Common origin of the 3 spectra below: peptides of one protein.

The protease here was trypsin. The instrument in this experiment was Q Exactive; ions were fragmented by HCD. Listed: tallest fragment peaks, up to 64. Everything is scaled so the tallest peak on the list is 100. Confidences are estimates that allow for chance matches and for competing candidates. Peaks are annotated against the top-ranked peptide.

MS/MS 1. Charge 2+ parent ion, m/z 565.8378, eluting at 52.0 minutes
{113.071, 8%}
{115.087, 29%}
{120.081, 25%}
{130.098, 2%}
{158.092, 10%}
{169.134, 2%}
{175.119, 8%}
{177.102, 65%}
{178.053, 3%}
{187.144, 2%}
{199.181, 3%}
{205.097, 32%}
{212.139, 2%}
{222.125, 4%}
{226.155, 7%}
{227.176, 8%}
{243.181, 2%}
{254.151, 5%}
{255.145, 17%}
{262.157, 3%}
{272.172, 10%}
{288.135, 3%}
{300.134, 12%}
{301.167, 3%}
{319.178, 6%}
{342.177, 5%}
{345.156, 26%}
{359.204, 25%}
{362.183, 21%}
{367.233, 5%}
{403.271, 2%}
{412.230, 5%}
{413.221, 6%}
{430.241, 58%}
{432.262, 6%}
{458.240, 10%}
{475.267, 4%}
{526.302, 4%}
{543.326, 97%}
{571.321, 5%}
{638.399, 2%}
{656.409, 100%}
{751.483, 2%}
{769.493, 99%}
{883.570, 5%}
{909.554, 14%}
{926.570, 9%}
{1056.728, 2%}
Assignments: imm(F) = 120.08, y1-NH3 = 158.09, y1 = 175.12, a2 = 177.10, internal LL-CO = 199.18, b2 = 205.10, internal LL = 227.18, y2-NH3 = 255.15, y2 = 272.17, y3-NH3 = 342.18, b3-NH3 = 345.16, y3 = 359.20, b3 = 362.18, y4-H2O = 412.23, y4 = 430.24, b4-NH3 = 458.24, b4 = 475.27, y5-NH3 = 526.30, y5 = 543.33, b5-NH3 = 571.32, y6-H2O = 638.40, y6 = 656.41, y7-H2O = 751.48, y7 = 769.49, y8-NH3 = 909.55, y8 = 926.57
What it could be:
- GFR(+0.98)LLLASPR (good)

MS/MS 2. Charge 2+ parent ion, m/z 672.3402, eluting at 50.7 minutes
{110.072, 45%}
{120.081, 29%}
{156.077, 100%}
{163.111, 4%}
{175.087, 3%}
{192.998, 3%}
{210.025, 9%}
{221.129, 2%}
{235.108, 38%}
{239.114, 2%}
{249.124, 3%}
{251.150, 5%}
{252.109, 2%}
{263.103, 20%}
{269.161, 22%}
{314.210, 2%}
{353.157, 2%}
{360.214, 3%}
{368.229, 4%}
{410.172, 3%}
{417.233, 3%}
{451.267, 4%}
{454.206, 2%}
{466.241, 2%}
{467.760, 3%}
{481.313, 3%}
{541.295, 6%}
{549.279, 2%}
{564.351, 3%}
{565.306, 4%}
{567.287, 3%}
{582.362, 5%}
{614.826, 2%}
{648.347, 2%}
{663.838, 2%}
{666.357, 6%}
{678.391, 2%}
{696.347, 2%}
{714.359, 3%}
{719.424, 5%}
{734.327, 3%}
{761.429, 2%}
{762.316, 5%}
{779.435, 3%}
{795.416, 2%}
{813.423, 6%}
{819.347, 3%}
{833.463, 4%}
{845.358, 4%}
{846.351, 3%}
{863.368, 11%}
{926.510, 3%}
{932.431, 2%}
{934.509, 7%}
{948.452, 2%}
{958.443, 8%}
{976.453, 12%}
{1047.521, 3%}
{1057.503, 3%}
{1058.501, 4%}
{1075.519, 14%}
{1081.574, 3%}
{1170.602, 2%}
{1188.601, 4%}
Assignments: imm(H) = 110.07, imm(F) = 120.08, y1 = 156.08, internal FT-CO = 221.13, a2 = 235.11, internal HT = 239.11, internal FT = 249.12, y2-H2O = 251.15, internal NH = 252.11, b2 = 263.10, y2 = 269.16, internal TLV = 314.21, internal TNH = 353.16, y6^2 = 360.21, y3 = 368.23, b3 = 410.17, y7^2 = 417.23, internal HTLV = 451.27, internal TNHT = 454.21, internal NHTL = 466.24, y8^2 = 467.76, y4 = 481.31, y9^2 = 541.30, y5-H2O = 564.35, y5 = 582.36, y10^2 = 614.83, y6 = 719.42, a6 = 734.33, b6 = 762.32, y7 = 833.46, b7-H2O = 845.36, b7 = 863.37, y8 = 934.51, a8 = 948.45, b8-H2O = 958.44, b8 = 976.45, a9 = 1047.52, b9-H2O = 1057.50, b9-NH3 = 1058.50, b9 = 1075.52, y9 = 1081.57, b10-H2O = 1170.60, b10 = 1188.60
What it could be:
- DFFTNHTLVLH (firm)

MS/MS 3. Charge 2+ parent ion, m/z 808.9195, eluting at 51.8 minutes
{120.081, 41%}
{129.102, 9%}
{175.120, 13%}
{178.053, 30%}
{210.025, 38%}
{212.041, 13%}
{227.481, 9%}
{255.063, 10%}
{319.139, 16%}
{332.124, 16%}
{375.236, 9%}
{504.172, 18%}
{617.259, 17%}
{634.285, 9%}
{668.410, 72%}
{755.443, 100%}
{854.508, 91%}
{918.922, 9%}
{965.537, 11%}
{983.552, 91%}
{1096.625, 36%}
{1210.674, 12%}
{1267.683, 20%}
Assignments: imm(F) = 120.08, y1 = 175.12, internal FGN = 319.14, b3-H2O = 332.12, y3 = 375.24, b5-NH3 = 504.17, b6-NH3 = 617.26, b6 = 634.29, y6 = 668.41, y7 = 755.44, y8 = 854.51, y9-H2O = 965.54, y9 = 983.55, y10 = 1096.63, y11 = 1210.67, y12 = 1267.68
What it could be:
- DSFGNLEVSPPVTVR (firm)

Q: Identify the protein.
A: Protein-arginine deiminase type-4 (PADI4, Q9UM07).

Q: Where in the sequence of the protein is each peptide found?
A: DFFTNHTLVLH (192-202), DSFGNLEVSPPVTVR (405-419), GFRLLLASPR (486-495).

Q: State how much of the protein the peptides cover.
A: 5% of the protein: 36 of 663 residues.